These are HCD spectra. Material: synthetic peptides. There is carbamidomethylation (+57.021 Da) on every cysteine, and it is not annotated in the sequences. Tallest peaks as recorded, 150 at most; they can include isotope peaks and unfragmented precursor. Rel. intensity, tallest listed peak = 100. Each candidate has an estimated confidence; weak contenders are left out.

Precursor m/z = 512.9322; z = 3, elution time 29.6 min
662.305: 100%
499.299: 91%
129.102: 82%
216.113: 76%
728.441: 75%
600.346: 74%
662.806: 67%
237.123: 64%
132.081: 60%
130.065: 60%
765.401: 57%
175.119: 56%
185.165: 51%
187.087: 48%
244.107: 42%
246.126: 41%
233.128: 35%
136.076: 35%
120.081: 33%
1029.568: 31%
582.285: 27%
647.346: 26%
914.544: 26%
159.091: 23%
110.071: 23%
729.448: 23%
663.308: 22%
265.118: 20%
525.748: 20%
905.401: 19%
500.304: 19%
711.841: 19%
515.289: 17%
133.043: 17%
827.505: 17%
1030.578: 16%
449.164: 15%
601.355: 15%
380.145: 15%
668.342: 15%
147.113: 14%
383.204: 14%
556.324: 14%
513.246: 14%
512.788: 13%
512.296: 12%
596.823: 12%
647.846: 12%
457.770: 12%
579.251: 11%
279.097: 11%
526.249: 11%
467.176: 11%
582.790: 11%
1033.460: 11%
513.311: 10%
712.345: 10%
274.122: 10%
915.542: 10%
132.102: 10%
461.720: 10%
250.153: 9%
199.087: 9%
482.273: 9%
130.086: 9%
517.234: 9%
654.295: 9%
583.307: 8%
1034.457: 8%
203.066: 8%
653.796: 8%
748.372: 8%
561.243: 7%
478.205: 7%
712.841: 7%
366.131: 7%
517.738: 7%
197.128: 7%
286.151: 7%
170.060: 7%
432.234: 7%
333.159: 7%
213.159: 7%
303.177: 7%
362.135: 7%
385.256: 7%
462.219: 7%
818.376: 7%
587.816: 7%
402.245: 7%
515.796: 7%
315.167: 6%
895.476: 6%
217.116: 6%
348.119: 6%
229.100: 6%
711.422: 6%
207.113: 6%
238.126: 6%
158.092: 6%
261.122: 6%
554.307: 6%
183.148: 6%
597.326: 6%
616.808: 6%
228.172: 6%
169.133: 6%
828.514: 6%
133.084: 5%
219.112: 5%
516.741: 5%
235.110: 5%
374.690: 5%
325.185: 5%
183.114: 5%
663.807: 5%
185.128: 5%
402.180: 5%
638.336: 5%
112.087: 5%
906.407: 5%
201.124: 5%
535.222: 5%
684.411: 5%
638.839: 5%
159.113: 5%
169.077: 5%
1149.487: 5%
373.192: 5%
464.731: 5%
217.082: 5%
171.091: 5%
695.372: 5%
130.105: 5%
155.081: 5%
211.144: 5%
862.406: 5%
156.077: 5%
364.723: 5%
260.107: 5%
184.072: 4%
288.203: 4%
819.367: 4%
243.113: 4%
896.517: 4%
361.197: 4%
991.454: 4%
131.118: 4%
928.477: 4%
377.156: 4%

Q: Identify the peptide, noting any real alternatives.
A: GWTYDSVKTPVQR
ID confidence: high, 99%
Also possible: none close

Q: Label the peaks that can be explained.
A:
- 499.299: y(4)
- 216.113: a(2)
- 728.441: y(6)
- 600.346: y(5)
- 175.119: y(1)
- 244.107: b(2)
- 136.076: imm(Y)
- 1029.568: y(9)
- 647.346: y(11)^2+
- 914.544: y(8)
- 159.091: imm(W)
- 729.448: y(6) M+1
- 500.304: y(4) M+1
- 515.289: y(9)^2+
- 827.505: y(7)
- 1030.578: y(9) M+1
- 380.145: int TYD
- 596.823: y(10)^2+
- 647.846: y(11)^2+ M+1
- 457.770: y(8)^2+
- 467.176: int TYDS
- 915.542: y(8) M+1
- 250.153: y(4)^2+
- 482.273: y(4)-NH3
- 366.131: int YDS
- 286.151: y(2)-NH3
- 303.177: y(2)
- 362.135: int TYD-H2O
- 587.816: y(10)-H2O^2+
- 402.245: y(3)
- 515.796: y(9)^2+ M+1
- 217.116: a(2) M+1
- 348.119: int YDS-H2O
- 711.422: y(6)-NH3
- 158.092: y(1)-NH3
- 597.326: y(10)^2+ M+1
- 828.514: y(7) M+1
- 325.185: int PVQ
- 638.336: y(11)-H2O^2+
- 112.087: imm(R-NH3)
- 638.839: y(11)-H2O^2+ M+1
- 364.723: y(6)^2+

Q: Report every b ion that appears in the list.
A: b2.